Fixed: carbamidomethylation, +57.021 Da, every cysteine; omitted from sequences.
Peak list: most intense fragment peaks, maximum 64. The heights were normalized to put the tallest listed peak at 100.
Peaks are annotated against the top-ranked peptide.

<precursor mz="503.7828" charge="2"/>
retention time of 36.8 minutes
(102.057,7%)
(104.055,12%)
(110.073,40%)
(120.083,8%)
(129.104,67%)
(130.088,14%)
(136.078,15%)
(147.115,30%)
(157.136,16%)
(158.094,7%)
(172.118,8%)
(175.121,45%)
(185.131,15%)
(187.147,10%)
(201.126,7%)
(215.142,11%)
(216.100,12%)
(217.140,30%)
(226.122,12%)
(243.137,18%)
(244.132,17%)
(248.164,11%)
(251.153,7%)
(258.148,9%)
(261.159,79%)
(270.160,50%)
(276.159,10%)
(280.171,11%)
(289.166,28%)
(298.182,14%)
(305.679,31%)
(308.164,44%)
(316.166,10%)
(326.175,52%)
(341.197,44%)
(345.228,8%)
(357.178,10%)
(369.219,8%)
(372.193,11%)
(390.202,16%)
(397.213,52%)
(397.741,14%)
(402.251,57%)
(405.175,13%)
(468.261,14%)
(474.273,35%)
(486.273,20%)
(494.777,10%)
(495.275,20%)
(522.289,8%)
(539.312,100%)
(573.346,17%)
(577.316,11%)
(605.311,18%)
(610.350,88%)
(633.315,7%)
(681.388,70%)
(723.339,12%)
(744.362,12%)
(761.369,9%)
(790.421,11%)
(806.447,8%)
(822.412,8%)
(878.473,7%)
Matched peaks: y1 +R (175.12) | y2 +N (289.17) | y3 +L (402.25) | y4 +H (539.31) | y4(2+) (270.16) | y5 +A (610.35) | y5(2+) (305.68) | y6 +A (681.39) | y6(2+) (341.20) | y7(2+) +I (397.74) | b3 +[Gln->pyro-Glu]-QTI (326.18) | b4 +A (397.21) | b6 +AH (605.31) | y1-NH3 (158.09) | y4-NH3 (522.29) | b3-H2O (308.16) | a3 (298.18) | a4 (369.22) | a6 (577.32) | p-H2O(2+) (494.78) | IA-CO internal (157.14) | IA internal (185.13) | TI-CO internal (187.15) | TI internal (215.14) | HL internal (251.15) | H immonium (110.07)
Top candidate: [Gln->pyro-Glu]-QTIAAHLNR - 99%
Chemical formula: C43H71N15O13; Calculated mass: 1005.5356 Da; Share of listed intensity explained: 58%; Cleavages seen: 7 of 8; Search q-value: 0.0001; Precursor neutral mass: 1005.551 Da

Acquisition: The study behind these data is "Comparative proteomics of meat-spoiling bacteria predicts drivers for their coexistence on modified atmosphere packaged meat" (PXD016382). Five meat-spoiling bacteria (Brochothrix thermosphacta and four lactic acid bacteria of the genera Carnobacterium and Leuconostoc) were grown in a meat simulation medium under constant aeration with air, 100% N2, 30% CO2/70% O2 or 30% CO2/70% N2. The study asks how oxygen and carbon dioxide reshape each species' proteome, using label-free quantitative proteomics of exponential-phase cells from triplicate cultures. The protease used was trypsin. Mass spectrometer Q Exactive HF-X, fragmentation HCD.